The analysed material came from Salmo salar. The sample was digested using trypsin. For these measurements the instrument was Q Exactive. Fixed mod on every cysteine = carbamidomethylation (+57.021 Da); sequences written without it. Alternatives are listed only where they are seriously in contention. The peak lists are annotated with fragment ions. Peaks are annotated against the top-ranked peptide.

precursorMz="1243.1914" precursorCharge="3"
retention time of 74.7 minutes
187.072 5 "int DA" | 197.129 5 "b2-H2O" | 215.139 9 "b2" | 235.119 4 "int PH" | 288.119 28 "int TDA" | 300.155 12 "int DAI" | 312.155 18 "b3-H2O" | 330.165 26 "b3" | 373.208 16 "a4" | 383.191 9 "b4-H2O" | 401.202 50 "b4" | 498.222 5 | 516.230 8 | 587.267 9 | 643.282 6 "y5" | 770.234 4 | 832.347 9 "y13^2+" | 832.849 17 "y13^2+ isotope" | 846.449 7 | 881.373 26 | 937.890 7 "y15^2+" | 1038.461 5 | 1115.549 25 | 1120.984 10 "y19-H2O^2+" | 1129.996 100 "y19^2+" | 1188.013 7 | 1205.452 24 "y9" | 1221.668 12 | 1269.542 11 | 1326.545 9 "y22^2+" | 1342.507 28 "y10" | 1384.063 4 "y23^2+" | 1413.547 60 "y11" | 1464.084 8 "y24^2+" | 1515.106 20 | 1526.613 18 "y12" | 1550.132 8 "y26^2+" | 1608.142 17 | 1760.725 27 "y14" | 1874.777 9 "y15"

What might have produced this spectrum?
LTDAIDATCDDYDPSSINPHIAHCCNQSYSMR (prob. 0.99)